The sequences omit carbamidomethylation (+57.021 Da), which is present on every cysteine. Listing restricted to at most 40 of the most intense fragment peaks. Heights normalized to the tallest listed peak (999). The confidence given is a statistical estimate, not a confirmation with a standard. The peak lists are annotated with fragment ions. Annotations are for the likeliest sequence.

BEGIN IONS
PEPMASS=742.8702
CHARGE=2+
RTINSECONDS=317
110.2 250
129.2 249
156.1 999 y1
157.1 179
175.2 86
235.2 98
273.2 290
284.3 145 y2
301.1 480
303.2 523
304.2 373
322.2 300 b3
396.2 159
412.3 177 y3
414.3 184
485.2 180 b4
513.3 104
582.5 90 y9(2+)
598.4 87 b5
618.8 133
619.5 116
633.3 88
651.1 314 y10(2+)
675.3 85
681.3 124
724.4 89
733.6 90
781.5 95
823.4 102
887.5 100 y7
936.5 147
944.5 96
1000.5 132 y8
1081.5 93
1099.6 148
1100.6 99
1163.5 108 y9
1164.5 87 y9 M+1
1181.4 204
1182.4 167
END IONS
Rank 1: SPHYIVM[Oxidation]NDKKH
Est. probability: 99%
Chemical formula: C65H101N19O19S | Calculated monoisotopic mass: 1483.7242 Da | Explained intensity: 36% | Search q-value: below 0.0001 | Species: Escherichia coli | Neutral mass: 1483.726 Da

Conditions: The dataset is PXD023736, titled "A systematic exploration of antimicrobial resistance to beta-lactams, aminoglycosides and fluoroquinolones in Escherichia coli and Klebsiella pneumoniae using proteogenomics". Sampled organism(s): Escherichia coli. The sample: material: cell pellet; medium: Mueller-Hinton II broth; time: overnight culture. Protein cleavage by trypsin. Setup: Orbitrap Fusion Lumos, HCD. The fragment scans are low resolution (about ±0.5 m/z).